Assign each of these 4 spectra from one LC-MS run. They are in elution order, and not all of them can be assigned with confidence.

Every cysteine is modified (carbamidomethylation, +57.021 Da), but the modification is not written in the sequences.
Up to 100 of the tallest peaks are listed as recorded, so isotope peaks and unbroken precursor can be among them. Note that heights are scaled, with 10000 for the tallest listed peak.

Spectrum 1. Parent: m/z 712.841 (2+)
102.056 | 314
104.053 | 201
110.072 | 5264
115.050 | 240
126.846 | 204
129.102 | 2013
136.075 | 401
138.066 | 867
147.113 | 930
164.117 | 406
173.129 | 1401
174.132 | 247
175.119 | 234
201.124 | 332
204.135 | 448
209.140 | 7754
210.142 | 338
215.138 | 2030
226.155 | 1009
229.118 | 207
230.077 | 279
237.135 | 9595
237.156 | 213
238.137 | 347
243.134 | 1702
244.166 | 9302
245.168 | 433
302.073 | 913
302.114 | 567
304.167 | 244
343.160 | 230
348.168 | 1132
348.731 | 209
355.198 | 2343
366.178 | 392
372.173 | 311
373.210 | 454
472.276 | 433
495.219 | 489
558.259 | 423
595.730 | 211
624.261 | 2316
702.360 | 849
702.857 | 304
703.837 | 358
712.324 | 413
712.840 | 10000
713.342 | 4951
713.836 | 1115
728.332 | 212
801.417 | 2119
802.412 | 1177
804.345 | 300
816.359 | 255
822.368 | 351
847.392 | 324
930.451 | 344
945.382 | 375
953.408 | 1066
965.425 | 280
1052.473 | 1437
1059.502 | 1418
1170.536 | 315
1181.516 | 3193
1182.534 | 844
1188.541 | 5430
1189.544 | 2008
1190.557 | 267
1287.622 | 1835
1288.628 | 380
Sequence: HVEEEPTMVEPK, very strong, 99%
Modified residues: none
Chemical formula: C61H97N15O22S
Backbone bonds with an ion: 10 of 11
Labelled peaks:
* 102.06 = immonium E
* 104.05 = immonium M
* 110.07 = immonium H
* 129.10 = y1-18
* 147.11 = y1
* 201.12 = internal VE-28
* 209.14 = a2
* 210.14 = a2 isotope
* 226.16 = y2-18
* 229.12 = internal VE
* 237.14 = b2
* 238.14 = b2 isotope
* 244.17 = y2
* 245.17 = y2 isotope
* 348.17 = b3-18
* 355.20 = y3-18
* 366.18 = b3
* 373.21 = y3
* 472.28 = y4
* 495.22 = b4
* 558.26 = internal PTMVE
* 624.26 = b5
* 703.84 = p-18^2+
* 712.84 = p^2+
* 713.34 = p^2+ isotope
* 801.42 = y7
* 804.35 = b7-18
* 822.37 = b7
* 930.45 = y8
* 953.41 = b8
* 1052.47 = b9
* 1059.50 = y9
* 1170.54 = y10-18
* 1181.52 = b10
* 1188.54 = y10
* 1189.54 = y10 isotope
* 1190.56 = y10 2nd isotope
* 1287.62 = y11
* 1288.63 = y11 isotope

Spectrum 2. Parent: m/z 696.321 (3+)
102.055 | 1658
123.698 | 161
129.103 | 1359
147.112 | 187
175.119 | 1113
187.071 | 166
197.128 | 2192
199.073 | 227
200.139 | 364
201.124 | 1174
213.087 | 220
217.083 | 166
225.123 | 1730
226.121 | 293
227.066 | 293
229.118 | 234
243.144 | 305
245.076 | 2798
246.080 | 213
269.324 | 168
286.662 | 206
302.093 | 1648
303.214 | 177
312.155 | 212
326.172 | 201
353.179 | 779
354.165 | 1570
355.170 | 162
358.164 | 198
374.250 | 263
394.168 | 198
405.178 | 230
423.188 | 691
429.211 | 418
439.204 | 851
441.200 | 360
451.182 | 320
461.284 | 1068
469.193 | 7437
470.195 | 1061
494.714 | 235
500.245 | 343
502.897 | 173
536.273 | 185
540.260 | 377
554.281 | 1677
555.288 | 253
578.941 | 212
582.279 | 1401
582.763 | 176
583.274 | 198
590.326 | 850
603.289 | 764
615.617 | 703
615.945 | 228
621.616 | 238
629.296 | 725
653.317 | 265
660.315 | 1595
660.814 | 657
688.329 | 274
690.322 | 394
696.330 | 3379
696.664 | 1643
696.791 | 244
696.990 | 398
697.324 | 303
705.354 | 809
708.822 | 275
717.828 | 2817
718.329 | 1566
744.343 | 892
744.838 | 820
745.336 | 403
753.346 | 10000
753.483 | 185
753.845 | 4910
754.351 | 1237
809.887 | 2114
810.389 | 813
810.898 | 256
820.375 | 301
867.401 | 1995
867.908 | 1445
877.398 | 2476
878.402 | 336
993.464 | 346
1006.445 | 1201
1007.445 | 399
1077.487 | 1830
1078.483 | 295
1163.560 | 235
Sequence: (-17.03)-QLEDIADNKAEGDDESAKR, very strong, 99%
Modified residues: cyclisation to pyroglutamate on the N-terminus
Chemical formula: C84H135N25O37
Backbone bonds with an ion: 17 of 18
Labelled peaks:
* 102.06 = immonium E
* 175.12 = y1
* 187.07 = internal AD
* 197.13 = a2
* 199.07 = internal ES-18
* 200.14 = internal KA
* 201.12 = internal DI-28
* 217.08 = internal ES
* 225.12 = b2
* 227.07 = internal ED-18
* 229.12 = internal DI
* 243.14 = internal NK
* 245.08 = internal ED
* 246.08 = internal ED isotope
* 286.66 = y5-18^2+
* 303.21 = y2
* 326.17 = a3
* 353.18 = y6^2+
* 354.17 = b3
* 355.17 = b3 isotope
* 358.16 = internal LED
* 374.25 = y3
* 429.21 = internal ADNK
* 439.20 = y8^2+
* 441.20 = a4
* 451.18 = b4-18
* 461.28 = y4
* 469.19 = b4
* 470.20 = b4 isotope
* 494.71 = y9-18^2+
* 554.28 = a5
* 555.29 = a5 isotope
* 582.28 = b5
* 590.33 = y5
* 603.29 = y11^2+
* 621.62 = y17^3+
* 653.32 = b6
* 660.32 = y12^2+
* 660.81 = y12^2+ isotope
* 688.33 = y6-17
* 690.32 = p-18^3+
* 705.35 = y6
* 708.82 = y13-18^2+
* 717.83 = y13^2+
* 718.33 = y13^2+ isotope
* 744.34 = y14-18^2+
* 753.35 = y14^2+
* 753.85 = y14^2+ isotope
* 754.35 = y14^2+ 2nd isotope
* 809.89 = y15^2+
* 810.39 = y15^2+ isotope
* 810.90 = y15^2+ 2nd isotope
* 820.38 = y7
* 867.40 = y16^2+
* 867.91 = y16^2+ isotope
* 877.40 = y8
* 878.40 = y8 isotope
* 993.46 = b9-17
* 1006.45 = y9
* 1007.45 = y9 isotope
* 1077.49 = y10
* 1078.48 = y10 isotope

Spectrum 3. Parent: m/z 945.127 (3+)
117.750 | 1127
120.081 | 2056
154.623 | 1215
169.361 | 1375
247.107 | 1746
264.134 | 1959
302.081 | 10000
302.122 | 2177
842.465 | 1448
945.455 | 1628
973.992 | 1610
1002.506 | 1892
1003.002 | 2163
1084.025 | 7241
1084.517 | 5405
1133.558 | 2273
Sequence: QYFEVYGPVTDVAIMYDQATNRPR, weak, 60%
Labelled peaks:
* 120.08 = immonium F
* 264.13 = a2
* 842.47 = y7
* 973.99 = y17^2+
* 1002.51 = y18^2+
* 1003.00 = y18^2+ isotope
* 1084.03 = y19^2+
* 1084.52 = y19^2+ isotope
* 1133.56 = y20^2+

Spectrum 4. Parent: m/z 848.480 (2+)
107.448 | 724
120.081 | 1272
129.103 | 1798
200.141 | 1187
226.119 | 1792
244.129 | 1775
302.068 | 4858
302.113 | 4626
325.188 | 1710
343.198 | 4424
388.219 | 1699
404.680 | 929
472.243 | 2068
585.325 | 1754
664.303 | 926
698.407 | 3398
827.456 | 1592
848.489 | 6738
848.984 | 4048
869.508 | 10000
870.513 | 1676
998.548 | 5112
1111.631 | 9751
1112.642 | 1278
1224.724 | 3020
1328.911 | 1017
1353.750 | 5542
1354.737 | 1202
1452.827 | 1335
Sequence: DKVEILEPLEEILR, strong, 90%
Modified residues: none
Chemical formula: C76H130N18O25
Backbone bonds with an ion: 6 of 13
Labelled peaks:
* 226.12 = b2-18
* 244.13 = b2
* 325.19 = b3-18
* 343.20 = b3
* 472.24 = b4
* 585.33 = b5
* 698.41 = b6
* 827.46 = b7
* 869.51 = y7
* 870.51 = y7 isotope
* 998.55 = y8
* 1111.63 = y9
* 1112.64 = y9 isotope
* 1224.72 = y10
* 1353.75 = y11
* 1452.83 = y12

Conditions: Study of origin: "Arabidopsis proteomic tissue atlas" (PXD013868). Sample origin: Arabidopsis thaliana. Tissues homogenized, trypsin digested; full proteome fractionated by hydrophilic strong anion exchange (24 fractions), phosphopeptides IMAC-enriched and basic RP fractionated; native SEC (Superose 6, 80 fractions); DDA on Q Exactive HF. The digestion used trypsin. Note that the data were acquired on Q Exactive HF with HCD fragmentation.